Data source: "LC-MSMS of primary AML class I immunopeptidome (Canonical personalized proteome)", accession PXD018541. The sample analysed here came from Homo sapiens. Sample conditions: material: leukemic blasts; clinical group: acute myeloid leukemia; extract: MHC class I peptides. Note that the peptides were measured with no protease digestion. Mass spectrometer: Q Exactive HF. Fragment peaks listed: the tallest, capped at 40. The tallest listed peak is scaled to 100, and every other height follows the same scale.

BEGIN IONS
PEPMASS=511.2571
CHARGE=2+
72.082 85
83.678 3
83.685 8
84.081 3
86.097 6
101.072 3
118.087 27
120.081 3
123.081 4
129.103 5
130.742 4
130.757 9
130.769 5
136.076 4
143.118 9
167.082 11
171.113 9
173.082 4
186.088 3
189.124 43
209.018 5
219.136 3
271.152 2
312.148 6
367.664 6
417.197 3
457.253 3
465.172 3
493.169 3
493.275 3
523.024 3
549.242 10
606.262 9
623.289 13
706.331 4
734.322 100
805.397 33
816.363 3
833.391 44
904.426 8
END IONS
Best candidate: NRYDGQVAV
Est. probability: 99%
Molecular formula: C43H68N14O15 | Mass error: +0.8 ppm | Explained intensity: 77% | Bonds covered: 6 of 8 | Observed mass: 1020.500 Da | Order taken from the database: N1-R2, Y3-D4
Fragment ions: {"734.322": "b6+", "72.082": "imm. V", "833.391": "b7+", "189.124": "y2+", "805.397": "a7+", "118.087": "y1+", "549.242": "b4+", "606.262": "b5+", "171.113": "y2-H2O+", "904.426": "b8+", "367.664": "b6++", "706.331": "a6+", "136.076": "imm. Y", "101.072": "imm. Q", "417.197": "b7++", "186.088": "GQ internal", "816.363": "b7-NH3+", "271.152": "b2+"}